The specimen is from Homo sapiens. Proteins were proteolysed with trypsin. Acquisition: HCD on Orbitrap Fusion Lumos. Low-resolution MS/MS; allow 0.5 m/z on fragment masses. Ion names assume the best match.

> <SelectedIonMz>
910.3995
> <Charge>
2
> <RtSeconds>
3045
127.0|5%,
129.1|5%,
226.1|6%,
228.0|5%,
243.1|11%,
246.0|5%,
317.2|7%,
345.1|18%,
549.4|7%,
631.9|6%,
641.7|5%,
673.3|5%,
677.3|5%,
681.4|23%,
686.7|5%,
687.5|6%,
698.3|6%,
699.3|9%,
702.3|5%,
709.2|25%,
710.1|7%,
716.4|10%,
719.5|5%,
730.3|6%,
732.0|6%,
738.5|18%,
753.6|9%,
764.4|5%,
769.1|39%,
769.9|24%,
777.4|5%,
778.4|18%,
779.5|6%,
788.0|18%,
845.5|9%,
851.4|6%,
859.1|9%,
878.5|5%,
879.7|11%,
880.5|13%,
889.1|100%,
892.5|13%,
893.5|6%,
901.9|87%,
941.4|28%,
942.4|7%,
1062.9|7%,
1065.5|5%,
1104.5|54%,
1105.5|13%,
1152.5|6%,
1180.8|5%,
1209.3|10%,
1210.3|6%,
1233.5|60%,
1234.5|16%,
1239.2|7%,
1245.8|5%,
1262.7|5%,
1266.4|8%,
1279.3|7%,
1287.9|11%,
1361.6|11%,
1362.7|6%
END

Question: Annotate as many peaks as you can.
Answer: 549.4: y4, 677.3: y5 +Q, 778.4: y6 +T, 941.4: y7 +Y, 1104.5: y8 +Y, 1233.5: y9 +E, 1361.6: y10 +K, 681.4: y10(2+), 738.5: y11(2+) +N, 788.0: y12(2+) +V, 845.5: y13(2+) +D, 246.0: b2 +(carb)-SD, 345.1: b3 +V, 716.4: b6 +NKE, 228.0: b2-H2O, 698.3: b6-H2O, 699.3: b6-NH3, 317.2: a3, 851.4: a7, 779.5: y6 isotope, 942.4: y7 isotope, 1105.5: y8 isotope, 1234.5: y9 isotope, 1362.7: y10 isotope

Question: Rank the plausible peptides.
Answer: (carb)-SDVNKEYYTQNMER - strong

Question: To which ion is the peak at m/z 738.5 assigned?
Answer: The identity of the m/z 738.5 peak is y11(2+): the last 11 residues (NKEYYTQNMER), charge 2+.

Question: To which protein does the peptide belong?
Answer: Pre-mRNA-splicing factor RBM22 (RBM22, Q9NW64), residues 110 to 123.

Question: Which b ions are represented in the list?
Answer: b2, b3 and b6.

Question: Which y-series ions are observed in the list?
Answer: y4, y5, y6, y7, y8, y9, y10, y11, y12 and y13.